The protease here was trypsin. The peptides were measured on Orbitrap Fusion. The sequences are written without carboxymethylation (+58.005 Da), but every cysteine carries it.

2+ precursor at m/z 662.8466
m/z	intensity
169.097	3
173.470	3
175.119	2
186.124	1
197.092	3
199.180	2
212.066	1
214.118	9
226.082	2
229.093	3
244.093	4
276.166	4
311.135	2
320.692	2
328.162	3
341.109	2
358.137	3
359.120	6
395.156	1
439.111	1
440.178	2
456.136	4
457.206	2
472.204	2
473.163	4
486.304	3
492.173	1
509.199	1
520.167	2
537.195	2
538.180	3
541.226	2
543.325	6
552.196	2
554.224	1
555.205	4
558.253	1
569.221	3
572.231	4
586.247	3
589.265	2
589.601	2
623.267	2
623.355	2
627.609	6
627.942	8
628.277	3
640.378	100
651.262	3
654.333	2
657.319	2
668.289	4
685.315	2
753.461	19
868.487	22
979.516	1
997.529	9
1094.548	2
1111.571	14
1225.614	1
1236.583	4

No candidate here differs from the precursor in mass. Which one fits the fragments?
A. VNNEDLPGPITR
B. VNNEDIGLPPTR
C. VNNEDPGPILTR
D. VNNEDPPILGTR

Choice A, VNNEDLPGPITR.

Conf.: very high
Annotation:
175.119,y1+
186.124,a2+
197.092,b2-NH3+
214.118,b2+
226.082,NE-H2O internal
229.093,NN internal
244.093,NE internal
276.166,y2+
311.135,b3-NH3+
320.692,y6++
328.162,b3+
341.109,NED-H2O internal
358.137,NNE internal
359.120,NED internal
440.178,b4-NH3+
457.206,b4+
472.204,NEDL internal
473.163,NNED internal
486.304,y4+
543.325,y5+
554.224,b5-H2O+
555.205,b5-NH3+
572.231,b5+
623.355,y6-NH3+
640.378,y6+
654.333,precursor-NH3++
657.319,a6+
668.289,b6-NH3+
685.315,b6+
753.461,y7+
868.487,y8+
979.516,y9-H2O+
997.529,y9+
1094.548,y10-NH3+
1111.571,y10+
1225.614,y11+